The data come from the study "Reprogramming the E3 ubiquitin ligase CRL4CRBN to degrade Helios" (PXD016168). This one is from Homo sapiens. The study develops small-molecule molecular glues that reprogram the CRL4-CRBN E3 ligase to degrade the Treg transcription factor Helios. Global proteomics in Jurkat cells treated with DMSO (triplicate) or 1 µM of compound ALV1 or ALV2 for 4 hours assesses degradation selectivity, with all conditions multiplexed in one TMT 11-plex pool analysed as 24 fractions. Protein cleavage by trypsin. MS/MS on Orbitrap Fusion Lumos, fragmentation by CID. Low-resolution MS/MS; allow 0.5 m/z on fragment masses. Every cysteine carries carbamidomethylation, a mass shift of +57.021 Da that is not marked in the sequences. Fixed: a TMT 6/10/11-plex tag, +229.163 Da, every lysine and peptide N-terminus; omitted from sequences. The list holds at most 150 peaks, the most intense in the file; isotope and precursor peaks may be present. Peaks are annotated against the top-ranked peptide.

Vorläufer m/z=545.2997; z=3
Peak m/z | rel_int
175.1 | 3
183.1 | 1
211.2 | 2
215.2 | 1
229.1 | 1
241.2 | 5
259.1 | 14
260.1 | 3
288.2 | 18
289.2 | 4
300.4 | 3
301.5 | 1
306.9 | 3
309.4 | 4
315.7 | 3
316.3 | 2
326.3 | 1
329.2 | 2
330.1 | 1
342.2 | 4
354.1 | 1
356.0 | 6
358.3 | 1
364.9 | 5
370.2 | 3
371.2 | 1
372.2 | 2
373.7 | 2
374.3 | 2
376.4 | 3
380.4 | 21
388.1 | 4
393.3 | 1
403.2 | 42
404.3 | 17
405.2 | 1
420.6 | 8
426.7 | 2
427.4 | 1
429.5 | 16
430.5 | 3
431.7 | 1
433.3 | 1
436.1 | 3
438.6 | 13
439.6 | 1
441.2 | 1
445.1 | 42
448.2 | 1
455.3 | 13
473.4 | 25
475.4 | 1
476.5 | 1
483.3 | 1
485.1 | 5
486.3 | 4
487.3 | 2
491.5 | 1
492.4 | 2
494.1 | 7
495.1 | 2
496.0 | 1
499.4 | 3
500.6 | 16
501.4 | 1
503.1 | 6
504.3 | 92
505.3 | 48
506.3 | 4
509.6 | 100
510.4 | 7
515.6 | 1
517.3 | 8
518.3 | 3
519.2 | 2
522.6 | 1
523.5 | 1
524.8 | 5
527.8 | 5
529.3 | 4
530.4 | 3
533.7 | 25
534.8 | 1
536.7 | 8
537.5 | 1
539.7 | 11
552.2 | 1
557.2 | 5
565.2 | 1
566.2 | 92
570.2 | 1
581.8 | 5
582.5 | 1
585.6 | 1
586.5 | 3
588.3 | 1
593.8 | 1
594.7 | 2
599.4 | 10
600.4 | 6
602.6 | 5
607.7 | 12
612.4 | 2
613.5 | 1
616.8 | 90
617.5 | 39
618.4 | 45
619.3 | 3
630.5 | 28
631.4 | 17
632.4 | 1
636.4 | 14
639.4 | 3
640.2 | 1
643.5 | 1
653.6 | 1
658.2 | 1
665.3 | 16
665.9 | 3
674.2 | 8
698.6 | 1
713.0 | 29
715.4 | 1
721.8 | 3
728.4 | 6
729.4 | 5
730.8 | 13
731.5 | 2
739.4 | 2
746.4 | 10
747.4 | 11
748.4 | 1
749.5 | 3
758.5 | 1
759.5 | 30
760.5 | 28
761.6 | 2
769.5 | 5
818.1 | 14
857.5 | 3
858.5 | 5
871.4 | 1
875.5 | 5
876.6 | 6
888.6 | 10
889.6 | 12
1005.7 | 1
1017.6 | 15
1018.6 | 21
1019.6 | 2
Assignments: 509.6 b7++; 566.2 b8++; 504.3 y4; 616.8 b9++; 403.2 y3; 445.1 b6++; 617.5 y5; 759.5 b5; 630.5 b4; 380.4 b5++; 288.2 y2; 429.5 y7-H2O++; 1017.6 b7; 730.8 b11++; 438.6 y7++; 539.7 precursor-H2O+++; 746.4 y6; 888.6 b6; 599.4 y5-H2O; 517.3 b3; 875.5 y7; 175.1 y1; 499.4 b3-H2O; 518.3 b3 13C
Ranked matches:
1. VTSLEEELTDLR (99%)
Mods: only the fixed ones | Formula: C67[13C]4H121N16[15N]O26 | Error: -0.0 ppm | Bond coverage: 9 of 11 | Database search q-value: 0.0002 | Protein: FK506-binding protein 15 (FKBP15, Q5T1M5) | Location: 722-733